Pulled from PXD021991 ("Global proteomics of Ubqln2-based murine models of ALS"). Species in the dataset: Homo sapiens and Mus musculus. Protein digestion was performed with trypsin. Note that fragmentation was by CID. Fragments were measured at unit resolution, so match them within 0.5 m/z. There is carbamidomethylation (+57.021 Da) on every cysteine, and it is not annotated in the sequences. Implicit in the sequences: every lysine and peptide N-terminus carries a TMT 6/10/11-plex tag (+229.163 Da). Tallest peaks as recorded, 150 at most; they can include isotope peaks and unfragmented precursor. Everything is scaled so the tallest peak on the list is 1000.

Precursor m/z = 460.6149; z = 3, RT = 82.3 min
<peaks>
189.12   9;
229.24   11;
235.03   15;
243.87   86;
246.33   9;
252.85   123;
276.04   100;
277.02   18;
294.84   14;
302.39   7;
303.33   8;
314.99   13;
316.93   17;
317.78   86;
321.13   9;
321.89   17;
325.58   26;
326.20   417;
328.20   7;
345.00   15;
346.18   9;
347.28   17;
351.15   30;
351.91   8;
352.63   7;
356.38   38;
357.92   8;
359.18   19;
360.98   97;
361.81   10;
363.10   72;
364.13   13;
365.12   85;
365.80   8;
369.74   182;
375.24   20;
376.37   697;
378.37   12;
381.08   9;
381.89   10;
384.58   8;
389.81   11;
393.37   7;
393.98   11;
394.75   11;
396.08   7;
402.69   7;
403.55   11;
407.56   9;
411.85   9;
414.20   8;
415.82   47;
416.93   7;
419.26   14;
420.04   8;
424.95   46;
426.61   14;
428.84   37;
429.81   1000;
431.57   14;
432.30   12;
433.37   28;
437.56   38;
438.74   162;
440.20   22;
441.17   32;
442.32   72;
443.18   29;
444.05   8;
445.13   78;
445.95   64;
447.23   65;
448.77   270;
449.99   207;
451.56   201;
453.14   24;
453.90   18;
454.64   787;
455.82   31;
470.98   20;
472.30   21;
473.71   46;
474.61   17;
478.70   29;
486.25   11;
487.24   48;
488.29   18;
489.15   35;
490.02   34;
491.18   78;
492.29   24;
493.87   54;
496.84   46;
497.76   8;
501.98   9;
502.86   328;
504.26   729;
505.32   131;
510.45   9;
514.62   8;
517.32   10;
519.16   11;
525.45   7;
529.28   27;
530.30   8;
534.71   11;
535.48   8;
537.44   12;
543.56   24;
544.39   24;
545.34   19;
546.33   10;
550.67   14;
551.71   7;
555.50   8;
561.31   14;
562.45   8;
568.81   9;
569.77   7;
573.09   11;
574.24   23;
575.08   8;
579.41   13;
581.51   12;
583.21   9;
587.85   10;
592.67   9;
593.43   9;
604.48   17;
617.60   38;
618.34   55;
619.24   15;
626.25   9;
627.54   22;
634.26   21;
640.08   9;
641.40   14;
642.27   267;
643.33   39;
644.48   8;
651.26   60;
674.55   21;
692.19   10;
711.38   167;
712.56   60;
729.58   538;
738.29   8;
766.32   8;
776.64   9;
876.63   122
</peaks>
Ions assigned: y2 2+ (252.85), y3 2+ (326.20), y4-H2O 2+ (360.98), b5 2+ (365.12), y4 2+ (369.74), y1 (376.37), b6-H2O 2+ (429.81), b6 2+ (438.74), b2 (472.30), b7 2+ (502.86), y2 (504.26), y2 13C (505.32), b3 (529.28), b3 13C (530.30), b4 (642.27), b4 13C (643.33), b5 (729.58), b6 (876.63)
Shortlist: {"ELGLSFQK": "high, 99%"}
PTMs: only the fixed ones; Theoretical neutral mass: 1378.8226 Da; Error: +0.2 ppm; Intensity explained: 53%; Bonds covered: 6 of 7; Residues the ladder does not order: E1-L2